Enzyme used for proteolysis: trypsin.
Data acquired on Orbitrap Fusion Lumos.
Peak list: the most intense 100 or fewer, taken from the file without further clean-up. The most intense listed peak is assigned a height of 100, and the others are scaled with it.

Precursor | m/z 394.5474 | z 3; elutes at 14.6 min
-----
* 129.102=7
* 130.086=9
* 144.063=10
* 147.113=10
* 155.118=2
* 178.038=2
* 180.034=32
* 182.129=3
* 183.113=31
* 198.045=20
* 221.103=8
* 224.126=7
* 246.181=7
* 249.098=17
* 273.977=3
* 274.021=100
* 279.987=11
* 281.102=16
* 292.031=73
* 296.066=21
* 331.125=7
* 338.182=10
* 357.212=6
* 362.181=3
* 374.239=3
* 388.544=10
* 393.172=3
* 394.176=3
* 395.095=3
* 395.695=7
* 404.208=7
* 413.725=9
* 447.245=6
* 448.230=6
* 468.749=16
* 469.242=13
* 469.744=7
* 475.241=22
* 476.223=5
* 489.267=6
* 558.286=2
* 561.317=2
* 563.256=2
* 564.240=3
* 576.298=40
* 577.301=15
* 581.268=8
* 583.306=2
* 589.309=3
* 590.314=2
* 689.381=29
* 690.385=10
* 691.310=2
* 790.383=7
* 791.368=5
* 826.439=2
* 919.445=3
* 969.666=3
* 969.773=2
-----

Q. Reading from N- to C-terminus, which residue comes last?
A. Lysine (K)

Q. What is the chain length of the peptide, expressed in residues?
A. A total of 10 residues.

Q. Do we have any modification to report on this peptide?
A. No, none.

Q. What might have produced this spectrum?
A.
  QVQHLSDQVK (0.99)

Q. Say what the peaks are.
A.
mz,ion
129.10,y1-18
130.09,y1-17
147.11,y1
246.18,y2
331.13,internal SDQ
338.18,b3-18
357.21,y3-17
374.24,y3
388.54,precursor-18^3
413.73,y7^2
468.75,y8-18^2
469.24,y8-17^2
469.74,y8-17^2 isotope
475.24,b4-18
476.22,b4-17
489.27,y4
558.29,y5-18
576.30,y5
577.30,y5 isotope
589.31,b5-17
590.31,b5-17 isotope
689.38,y6
690.39,y6 isotope
790.38,b7-18
791.37,b7-17
826.44,y7